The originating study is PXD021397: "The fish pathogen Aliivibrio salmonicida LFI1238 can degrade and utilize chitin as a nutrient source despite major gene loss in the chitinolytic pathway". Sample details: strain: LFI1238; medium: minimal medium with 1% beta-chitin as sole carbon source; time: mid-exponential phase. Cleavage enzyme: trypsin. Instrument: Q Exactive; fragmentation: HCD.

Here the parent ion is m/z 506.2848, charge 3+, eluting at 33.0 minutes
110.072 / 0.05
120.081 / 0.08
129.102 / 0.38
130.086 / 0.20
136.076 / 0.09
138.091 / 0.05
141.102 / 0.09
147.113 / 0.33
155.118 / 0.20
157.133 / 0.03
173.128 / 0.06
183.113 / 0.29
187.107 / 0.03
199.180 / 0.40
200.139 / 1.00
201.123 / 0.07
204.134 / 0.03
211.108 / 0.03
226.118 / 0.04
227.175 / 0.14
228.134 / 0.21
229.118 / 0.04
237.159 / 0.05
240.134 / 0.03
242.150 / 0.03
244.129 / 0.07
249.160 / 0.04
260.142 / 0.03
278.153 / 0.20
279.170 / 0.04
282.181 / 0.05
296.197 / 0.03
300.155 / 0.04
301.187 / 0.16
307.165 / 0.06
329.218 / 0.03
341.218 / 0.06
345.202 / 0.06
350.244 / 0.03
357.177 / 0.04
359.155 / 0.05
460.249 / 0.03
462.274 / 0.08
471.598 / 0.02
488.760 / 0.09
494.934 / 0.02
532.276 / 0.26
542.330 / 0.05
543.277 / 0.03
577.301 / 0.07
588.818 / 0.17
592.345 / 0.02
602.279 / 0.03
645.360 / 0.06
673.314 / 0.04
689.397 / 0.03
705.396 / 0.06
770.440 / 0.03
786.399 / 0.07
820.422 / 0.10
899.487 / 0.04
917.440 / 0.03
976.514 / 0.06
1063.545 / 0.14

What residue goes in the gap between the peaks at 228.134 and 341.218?
It works out to 113.084, which fits leucine or isoleucine (L/I) (residue mass 113.084).

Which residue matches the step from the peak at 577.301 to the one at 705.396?
For a gap of 128.095, the match is lysine (K), with residue mass 128.095.

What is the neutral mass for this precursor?
It comes to 1515.833 Da, via (m/z − 1.00728) × 3.

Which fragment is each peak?
* 147.113 = y1 +K
* 278.153 = y2 +M
* 462.274 = y4 +AI
* 577.301 = y5 +D
* 705.396 = y6 +K
* 820.422 = y7 +D
* 460.249 = y8(2+) +V
* 976.514 = y9 +G
* 488.760 = y9(2+)
* 1063.545 = y10 +S
* 532.276 = y10(2+)
* 588.818 = y11(2+) +L
* 645.360 = y12(2+) +L
* 228.134 = b2 +NL
* 341.218 = b3 +L
* 129.102 = y1-H2O
* 130.086 = y1-NH3
* 260.142 = y2-H2O
* 211.108 = b2-NH3
* 200.139 = a2
* 173.128 = internal LS-CO
* 183.113 = internal LS-H2O
* 199.180 = internal LL-CO
* 201.123 = internal LS
* 227.175 = internal LL
* 244.129 = internal DK
* 300.155 = internal DAI
* 359.155 = internal DKD

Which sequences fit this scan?
NLLLSGVDKDAIMK, 99%

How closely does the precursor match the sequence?
With a calculated m/z of 506.2850, the error comes to -0.3 ppm.

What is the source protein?
Transposase (VSAL_I0029, B6ENY2), residues 293 to 306.

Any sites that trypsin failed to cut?
Cleavage was missed after K9, for a total of 1.